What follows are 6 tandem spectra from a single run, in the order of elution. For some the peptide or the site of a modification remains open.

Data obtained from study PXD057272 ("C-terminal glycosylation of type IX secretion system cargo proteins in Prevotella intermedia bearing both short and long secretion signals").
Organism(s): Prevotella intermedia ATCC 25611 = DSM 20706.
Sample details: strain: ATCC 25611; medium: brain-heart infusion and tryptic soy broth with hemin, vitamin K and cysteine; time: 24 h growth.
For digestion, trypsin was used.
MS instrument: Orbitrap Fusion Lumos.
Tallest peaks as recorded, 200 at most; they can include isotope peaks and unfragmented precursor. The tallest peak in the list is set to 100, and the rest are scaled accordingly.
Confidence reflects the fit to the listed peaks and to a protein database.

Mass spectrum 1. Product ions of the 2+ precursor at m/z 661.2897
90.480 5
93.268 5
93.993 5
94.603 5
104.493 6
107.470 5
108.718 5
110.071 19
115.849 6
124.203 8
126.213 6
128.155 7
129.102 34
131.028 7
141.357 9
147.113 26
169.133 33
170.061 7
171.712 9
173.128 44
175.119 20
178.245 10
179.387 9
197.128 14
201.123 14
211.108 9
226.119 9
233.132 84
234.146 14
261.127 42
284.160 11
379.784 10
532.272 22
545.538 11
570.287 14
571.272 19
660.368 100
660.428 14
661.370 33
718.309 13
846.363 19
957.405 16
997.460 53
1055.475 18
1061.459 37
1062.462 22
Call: M[+15.9949]LSQQM[+15.9949]YSSSK
Estimated confidence: 0.99
Theoretical neutral mass: 1320.5690 Da
Peaks accounted for: 129.10 is y1-H2O, 147.11 is y1, 197.13 is b2-CH4SO, 233.13 is a2, 234.15 is y2, 261.13 is b2, 284.16 is b3-CH4SO, 571.27 is y5, 718.31 is y6, 846.36 is y7, 957.41 is y8-NH3, 997.46 is y9-CH4SO, 1061.46 is y9, 1062.46 is y9 isotope

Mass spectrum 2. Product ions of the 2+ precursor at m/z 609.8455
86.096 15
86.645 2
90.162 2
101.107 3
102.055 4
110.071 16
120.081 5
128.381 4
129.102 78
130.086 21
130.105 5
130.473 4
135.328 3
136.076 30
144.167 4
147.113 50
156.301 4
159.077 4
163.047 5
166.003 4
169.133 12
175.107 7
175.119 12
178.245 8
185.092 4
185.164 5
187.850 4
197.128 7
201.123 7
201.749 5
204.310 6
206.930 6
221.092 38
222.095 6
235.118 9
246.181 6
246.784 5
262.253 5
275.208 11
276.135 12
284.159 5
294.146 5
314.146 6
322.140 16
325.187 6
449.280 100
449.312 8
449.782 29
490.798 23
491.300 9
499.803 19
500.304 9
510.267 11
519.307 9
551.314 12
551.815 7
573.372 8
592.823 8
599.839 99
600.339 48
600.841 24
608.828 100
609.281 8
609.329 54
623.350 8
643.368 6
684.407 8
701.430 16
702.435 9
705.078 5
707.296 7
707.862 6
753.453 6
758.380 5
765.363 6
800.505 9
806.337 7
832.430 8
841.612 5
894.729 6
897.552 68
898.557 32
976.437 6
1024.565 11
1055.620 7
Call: YGTPVQNALKK
Estimated confidence: 0.99
Theoretical neutral mass: 1217.6768 Da
Peaks accounted for: 86.10 is immonium L/I, 101.11 is immonium K, 129.10 is y1-H2O, 130.09 is y1-NH3, 130.11 is y1-H2O isotope, 136.08 is immonium Y, 147.11 is y1, 159.08 is internal-GT, 169.13 is internal-PV-CO, 197.13 is internal-PV, 221.09 is b2, 222.10 is b2 isotope, 275.21 is y2, 294.15 is a3, 314.15 is internal-QNA, 322.14 is b3, 325.19 is internal-PVQ, 449.28 is y8++, 449.78 is y8++ isotope, 490.80 is y9-H2O++, 491.30 is y9-H2O++ isotope, 499.80 is y9++, 500.30 is y9++ isotope, 510.27 is internal-PVQNA, 519.31 is y10-H2O++, 573.37 is y5, 623.35 is internal-PVQNAL, 684.41 is y6-NH3, 701.43 is y6, 702.44 is y6 isotope, 800.51 is y7, 897.55 is y8, 898.56 is y8 isotope, 1055.62 is y10

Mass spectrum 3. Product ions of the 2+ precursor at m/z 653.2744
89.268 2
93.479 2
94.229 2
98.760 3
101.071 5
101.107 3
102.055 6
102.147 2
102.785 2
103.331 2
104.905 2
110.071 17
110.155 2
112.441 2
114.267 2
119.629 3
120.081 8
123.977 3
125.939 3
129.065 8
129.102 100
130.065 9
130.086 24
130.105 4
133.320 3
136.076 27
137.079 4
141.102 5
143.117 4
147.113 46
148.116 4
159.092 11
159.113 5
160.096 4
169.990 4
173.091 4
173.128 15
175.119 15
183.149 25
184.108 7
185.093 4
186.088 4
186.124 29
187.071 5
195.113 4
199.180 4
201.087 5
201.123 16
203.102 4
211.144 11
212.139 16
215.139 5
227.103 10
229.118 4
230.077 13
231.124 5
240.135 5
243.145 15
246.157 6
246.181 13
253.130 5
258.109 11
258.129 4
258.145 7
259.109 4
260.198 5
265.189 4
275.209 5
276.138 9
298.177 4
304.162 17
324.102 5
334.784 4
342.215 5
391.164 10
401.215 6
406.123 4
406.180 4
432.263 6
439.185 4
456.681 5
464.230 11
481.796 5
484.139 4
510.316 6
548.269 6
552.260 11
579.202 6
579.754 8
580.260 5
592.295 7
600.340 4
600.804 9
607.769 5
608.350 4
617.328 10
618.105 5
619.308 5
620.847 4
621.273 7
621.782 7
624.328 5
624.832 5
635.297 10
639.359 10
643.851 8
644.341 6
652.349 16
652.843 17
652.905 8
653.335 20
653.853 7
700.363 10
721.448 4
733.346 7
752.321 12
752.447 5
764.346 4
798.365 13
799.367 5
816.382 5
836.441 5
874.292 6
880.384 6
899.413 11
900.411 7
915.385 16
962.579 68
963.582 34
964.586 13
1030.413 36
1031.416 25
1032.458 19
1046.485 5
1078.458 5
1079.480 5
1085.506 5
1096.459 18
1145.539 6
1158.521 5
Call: M[+15.9949]KDYC[+57.0215]C[+57.0215]WVK
Estimated confidence: 0.99
Theoretical neutral mass: 1304.5352 Da
Peaks accounted for: 101.11 is immonium K, 129.10 is y1-H2O, 130.09 is y1-NH3, 130.11 is y1-H2O isotope, 136.08 is immonium Y, 137.08 is immonium Y isotope, 147.11 is y1, 148.12 is y1 isotope, 159.09 is immonium W, 160.10 is immonium W isotope, 212.14 is b2-CH4SO, 246.18 is y2, 258.13 is b2-H2O, 276.14 is b2, 391.16 is b3, 432.26 is y3, 579.75 is y8++, 580.26 is y8++ isotope, 592.30 is y4, 621.27 is prec-CH4SO++, 752.32 is y5, 874.29 is b6, 915.39 is y6, 1030.41 is y7, 1031.42 is y7 isotope, 1158.52 is y8
Another precursor seems to contribute: AGEFTYSGGEGTK (2+, m/z 652.29): 129.07 is b2, 258.11 is b3, 548.27 is y6, 635.30 is y7, 798.37 is y8, 899.41 is y9, 1046.49 is y10

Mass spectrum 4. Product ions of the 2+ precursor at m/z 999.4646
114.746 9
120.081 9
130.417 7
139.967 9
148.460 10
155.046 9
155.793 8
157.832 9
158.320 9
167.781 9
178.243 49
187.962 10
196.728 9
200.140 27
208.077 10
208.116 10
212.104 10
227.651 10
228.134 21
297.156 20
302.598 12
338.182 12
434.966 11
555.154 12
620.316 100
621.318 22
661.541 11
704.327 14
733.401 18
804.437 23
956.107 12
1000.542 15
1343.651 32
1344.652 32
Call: NLSFEPNM[+15.9949]NMALPANYR
Estimated confidence: 0.65
Other candidates: NLSFEPNMNM[+15.9949]ALPANYR (confidence 0.25)
The fragments leave the site open.
Peaks accounted for for the leading candidate: 120.08 is immonium F, 200.14 is a2, 212.10 is internal-PN, 228.13 is b2, 297.16 is b3-H2O, 338.18 is y2, 620.32 is y5, 621.32 is y5 isotope, 704.33 is y12++, 733.40 is y6, 804.44 is y7, 1343.65 is y12-CH4SO, 1344.65 is y12-CH4SO isotope

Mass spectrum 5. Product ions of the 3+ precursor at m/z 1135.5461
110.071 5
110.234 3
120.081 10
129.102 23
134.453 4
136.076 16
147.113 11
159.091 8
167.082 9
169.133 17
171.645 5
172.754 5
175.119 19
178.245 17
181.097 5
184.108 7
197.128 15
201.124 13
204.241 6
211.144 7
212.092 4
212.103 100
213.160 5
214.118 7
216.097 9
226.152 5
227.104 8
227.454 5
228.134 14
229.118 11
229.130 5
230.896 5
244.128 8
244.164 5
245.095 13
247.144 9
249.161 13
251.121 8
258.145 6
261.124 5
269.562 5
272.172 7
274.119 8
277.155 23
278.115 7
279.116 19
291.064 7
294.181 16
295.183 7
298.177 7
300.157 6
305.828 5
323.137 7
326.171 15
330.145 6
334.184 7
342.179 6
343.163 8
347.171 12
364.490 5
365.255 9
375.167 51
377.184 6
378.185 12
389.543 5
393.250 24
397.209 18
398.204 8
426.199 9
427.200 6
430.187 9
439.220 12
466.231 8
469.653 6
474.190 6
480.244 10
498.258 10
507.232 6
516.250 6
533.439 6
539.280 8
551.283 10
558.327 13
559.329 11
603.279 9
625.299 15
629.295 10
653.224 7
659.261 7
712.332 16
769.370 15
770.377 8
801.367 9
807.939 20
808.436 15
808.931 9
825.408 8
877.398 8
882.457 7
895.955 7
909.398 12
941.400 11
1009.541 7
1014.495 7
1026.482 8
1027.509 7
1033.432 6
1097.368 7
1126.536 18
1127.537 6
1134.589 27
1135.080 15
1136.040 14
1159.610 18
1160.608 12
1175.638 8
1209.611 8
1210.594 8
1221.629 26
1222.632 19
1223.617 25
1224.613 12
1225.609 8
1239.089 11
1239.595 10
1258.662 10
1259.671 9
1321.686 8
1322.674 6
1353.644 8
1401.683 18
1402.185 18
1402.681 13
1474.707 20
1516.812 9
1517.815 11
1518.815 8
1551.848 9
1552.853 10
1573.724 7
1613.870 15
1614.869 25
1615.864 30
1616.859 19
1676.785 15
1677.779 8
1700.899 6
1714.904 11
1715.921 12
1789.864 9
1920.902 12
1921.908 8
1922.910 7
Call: VEPNYPVEATAAEIMLSDGKYTEALSWYEK
Estimated confidence: 0.90
Theoretical neutral mass: 3403.6170 Da
Peaks accounted for: 129.10 is y1-H2O, 136.08 is immonium Y, 147.11 is y1, 159.09 is immonium W, 201.12 is a2, 229.12 is b2, 244.13 is internal-ATA, 258.15 is y2-H2O, 298.18 is a3, 300.16 is internal-VEA, 326.17 is b3, 375.17 is internal-PNY, 397.21 is internal-PVEA, 439.22 is y3, 498.26 is internal-PVEAT, 603.28 is b5, 625.30 is y4, 712.33 is y5, 825.41 is y6, 1126.54 is y9, 1127.54 is y9 isotope, 1239.09 is y22++, 1239.60 is y22++ isotope, 1353.64 is b13-H2O, 1401.68 is y25++, 1402.19 is y25++ isotope, 1402.68 is y25++ 2nd isotope, 1474.71 is y12, 1676.79 is y14, 1677.78 is y14 isotope, 1789.86 is y15, 1920.90 is y16, 1921.91 is y16 isotope, 1922.91 is y16 2nd isotope

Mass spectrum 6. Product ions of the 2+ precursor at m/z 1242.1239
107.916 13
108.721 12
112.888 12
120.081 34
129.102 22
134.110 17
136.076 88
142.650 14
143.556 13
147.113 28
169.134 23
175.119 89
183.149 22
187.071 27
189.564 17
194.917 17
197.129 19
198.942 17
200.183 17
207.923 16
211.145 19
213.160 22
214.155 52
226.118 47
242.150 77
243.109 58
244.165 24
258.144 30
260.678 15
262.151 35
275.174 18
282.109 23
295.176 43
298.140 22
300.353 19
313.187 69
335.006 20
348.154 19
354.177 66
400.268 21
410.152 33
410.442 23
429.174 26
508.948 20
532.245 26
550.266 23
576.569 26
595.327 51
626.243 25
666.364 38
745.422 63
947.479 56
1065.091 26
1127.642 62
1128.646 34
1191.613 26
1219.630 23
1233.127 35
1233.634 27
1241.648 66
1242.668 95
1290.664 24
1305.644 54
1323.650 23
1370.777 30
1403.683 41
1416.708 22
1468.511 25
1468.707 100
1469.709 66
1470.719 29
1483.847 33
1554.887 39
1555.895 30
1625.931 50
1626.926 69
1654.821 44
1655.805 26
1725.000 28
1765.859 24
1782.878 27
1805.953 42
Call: QIAYPQQSVYNMLSDLTNIER
Estimated confidence: 0.90
Theoretical neutral mass: 2482.2162 Da
Peaks accounted for: 136.08 is immonium Y, 175.12 is y1, 214.16 is a2, 242.15 is b2, 295.18 is b3-H2O, 313.19 is b3, 354.18 is internal-PQQ, 745.42 is y6, 947.48 is y8, 1191.61 is y10, 1233.13 is prec-H2O++, 1233.63 is prec-H2O++ isotope, 1305.64 is y11, 1468.71 is y12, 1469.71 is y12 isotope, 1470.72 is y12 2nd isotope, 1654.82 is y14, 1765.86 is y15-NH3, 1782.88 is y15